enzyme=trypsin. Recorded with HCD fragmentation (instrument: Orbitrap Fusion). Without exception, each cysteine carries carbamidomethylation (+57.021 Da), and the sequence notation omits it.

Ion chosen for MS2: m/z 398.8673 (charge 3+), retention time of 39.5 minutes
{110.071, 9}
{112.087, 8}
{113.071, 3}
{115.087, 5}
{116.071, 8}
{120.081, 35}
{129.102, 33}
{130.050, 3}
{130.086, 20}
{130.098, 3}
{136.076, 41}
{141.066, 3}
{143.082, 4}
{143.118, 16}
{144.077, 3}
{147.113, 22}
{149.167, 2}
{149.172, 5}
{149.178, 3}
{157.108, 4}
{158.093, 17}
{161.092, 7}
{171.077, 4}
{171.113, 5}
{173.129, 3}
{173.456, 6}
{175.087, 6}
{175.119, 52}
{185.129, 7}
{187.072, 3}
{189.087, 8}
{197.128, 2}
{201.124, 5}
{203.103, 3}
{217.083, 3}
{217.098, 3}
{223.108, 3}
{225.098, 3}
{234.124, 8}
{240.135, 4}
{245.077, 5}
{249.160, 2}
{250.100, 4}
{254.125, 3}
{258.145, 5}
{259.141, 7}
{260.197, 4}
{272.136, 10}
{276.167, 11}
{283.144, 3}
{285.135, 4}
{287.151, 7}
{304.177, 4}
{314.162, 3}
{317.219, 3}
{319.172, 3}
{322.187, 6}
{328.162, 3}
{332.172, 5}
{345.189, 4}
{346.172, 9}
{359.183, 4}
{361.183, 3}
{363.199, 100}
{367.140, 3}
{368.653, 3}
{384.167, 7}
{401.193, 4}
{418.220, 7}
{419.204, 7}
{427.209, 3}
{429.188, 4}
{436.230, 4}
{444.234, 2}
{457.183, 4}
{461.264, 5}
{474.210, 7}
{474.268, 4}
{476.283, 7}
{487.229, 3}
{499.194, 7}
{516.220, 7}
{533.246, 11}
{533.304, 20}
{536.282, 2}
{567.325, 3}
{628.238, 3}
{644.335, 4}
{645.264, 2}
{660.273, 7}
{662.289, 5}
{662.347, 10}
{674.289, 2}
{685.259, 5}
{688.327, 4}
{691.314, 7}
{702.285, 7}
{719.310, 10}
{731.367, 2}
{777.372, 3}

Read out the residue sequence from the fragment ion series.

Given a precursor m/z of 398.8673 and a charge of 3+, the neutral mass equals 1193.580 Da.

y series | from C-terminus | start H2O + H+ (19.018):
y1 175.119: +156.101 = R
y2 276.167: +101.048 = T
y3 363.199: +87.032 = S
y4 476.283: +113.084 = L/I
y5 533.304: +57.021 = G
y6 662.347: +129.043 = E
y7 777.372: +115.025 = tentatively D
Step from the last y ion to MH+: 417.22 = residues left unassigned

b series, read from the N-terminus, starting from a proton (1.007):
b(n) 418.220: +417.213 = residues left unassigned
b(n) 533.246: +115.026 = tentatively D
b(n) 662.289: +129.043 = E
b(n) 719.310: +57.021 = G

Reading, N- to C-terminus: [417.213][115.026]EGLSTR (unresolved stretches are given as masses). Each L may be isoleucine.

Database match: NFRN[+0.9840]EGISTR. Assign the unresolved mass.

417.213 Da is NFR, whose residues add up to 417.212.
115.026 Da is N[+0.9840], whose residues add up to 115.027.
The peptide's calculated mass is 1193.579 Da.

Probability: 0.95
Peaks accounted for: 112.087 immonium R-17 | 120.081 immonium F | 143.118 int(GI-28) | 157.108 y1-18 | 158.093 y1-17 | 161.092 int(ST-28) | 171.077 int(ST-18) | 171.113 int(GI) | 173.129 int(IS-28) | 175.119 y1 | 187.072 int(EG) | 189.087 int(ST) | 201.124 int(IS) | 217.083 int(N[+0.9840]E-28) | 234.124 a2 | 240.135 int(GIS-18) | 245.077 int(N[+0.9840]E) | 258.145 int(GIS) | 259.141 y2-17 | 272.136 int(RN[+0.9840]) | 276.167 y2 | 304.177 int(FR) | 345.189 y3-18 | 346.172 y3-17 | 363.199 y3 | 401.193 b3-17 | 418.220 b3 | 419.204 int(FRN[+0.9840]) | 476.283 y4 | 516.220 b4-17 | 533.246 b4 | 533.304 y5 | 644.335 y6-18 | 645.264 b5-17 | 662.289 b5 | 662.347 y6 | 691.314 a6 | 702.285 b6-17 | 719.310 b6 | 777.372 y7